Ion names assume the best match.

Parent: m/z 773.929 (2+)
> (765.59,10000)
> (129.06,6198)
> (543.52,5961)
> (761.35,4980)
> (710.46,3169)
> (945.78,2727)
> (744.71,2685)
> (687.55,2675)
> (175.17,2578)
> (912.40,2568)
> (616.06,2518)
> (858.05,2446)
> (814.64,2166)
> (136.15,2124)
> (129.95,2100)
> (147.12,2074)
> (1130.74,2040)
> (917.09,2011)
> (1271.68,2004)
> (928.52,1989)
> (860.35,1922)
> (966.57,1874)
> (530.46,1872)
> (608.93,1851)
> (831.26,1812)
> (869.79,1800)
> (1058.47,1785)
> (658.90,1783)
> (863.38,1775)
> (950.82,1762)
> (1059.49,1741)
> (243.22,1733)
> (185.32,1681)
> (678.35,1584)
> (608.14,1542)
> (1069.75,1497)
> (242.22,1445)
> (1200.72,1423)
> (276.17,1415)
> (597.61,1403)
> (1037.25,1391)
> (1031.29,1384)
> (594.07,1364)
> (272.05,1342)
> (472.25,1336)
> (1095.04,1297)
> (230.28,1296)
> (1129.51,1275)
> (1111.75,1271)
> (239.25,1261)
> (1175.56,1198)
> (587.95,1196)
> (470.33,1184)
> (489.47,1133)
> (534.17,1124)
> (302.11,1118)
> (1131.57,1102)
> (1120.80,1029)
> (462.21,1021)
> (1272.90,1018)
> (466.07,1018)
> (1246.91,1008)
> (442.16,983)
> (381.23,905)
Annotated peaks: {"147.12": "y1 +K", "1058.47": "y9", "1129.51": "y10 +A", "1200.72": "y11 +A", "1271.68": "y12 +A", "276.17": "b2 +QF", "489.47": "b5 +AAA", "129.06": "y1-H2O", "242.22": "y2-H2O", "243.22": "y2-NH3", "928.52": "y8-NH3", "472.25": "b5-NH3"}
Proposed sequence: QFAAALEDLKEAIK
Conf.: 95%
Also possible: none close
Backbone bonds with an ion: 5 of 13
From protein: Protein TANC2 (Tanc2, A2A690)
Residues: 1340-1353
Precursor neutral mass: 1545.843 Da
Stretches of unproven order: Q1-F2, L6-I13

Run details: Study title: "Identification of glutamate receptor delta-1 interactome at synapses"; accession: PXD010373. The biological source of the sample is Mus musculus. The study maps proteins that bind the glutamate receptor delta-1 (GluD1) at developing synapses, to explain how it organises inhibitory synapses. GluD1 was immunoprecipitated from synaptic membrane fractions of postnatal day 15 mouse brains in three independent replicates, each compared with a control pull-down using total rabbit IgG. The sample: strain: Swiss; material: brain synaptic membrane fraction; time: postnatal day 15; extract: immunoprecipitation, on-bead tryptic digest. The protease here was trypsin. The instrument in this experiment was Orbitrap Fusion Lumos; ions were fragmented by HCD. Fragment m/z values are accurate only to about 0.5.